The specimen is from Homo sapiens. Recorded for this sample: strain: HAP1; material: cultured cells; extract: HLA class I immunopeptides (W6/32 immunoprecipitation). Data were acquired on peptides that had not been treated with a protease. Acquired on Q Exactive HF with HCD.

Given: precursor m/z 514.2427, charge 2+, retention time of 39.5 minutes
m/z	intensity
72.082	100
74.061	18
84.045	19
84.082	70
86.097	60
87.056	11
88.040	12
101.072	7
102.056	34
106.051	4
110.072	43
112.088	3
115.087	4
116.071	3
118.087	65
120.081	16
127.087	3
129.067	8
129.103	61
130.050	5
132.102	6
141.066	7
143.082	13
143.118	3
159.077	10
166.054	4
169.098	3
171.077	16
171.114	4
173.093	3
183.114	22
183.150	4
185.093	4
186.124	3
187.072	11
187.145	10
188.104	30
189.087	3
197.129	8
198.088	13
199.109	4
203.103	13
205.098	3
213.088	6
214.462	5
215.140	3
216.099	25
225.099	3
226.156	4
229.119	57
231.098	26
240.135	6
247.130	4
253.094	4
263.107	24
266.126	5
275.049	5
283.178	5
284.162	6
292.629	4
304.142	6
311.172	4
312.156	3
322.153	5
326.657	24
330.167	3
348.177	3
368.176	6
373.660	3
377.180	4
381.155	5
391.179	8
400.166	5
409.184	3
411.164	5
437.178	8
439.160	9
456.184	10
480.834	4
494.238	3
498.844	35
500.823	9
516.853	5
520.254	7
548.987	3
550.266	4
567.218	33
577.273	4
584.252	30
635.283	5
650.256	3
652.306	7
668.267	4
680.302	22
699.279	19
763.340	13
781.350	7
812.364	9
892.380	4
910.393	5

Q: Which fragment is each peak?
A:
mz,ion
118.087,y1
247.130,y2
348.177,y3
187.072,b2
439.160,b4
567.218,b5
680.302,b6
781.350,b7
391.179,b7²⁺
910.393,b8
229.119,y2-H2O
330.167,y3-H2O
763.340,b7-H2O
892.380,b8-H2O
159.077,a2
411.164,a4
652.306,a6
381.155,int(DHQ)
494.238,int(DHQI)
72.082,immonium V
74.061,immonium T
84.045,immonium E-H2O
86.097,immonium L/I
88.040,immonium D
101.072,immonium Q
102.056,immonium E
110.072,immonium H

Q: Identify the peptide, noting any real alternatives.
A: {"GEDHQITEV": "almost certain"}

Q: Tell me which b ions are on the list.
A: b2, b4, b5, b6, b7 and b8.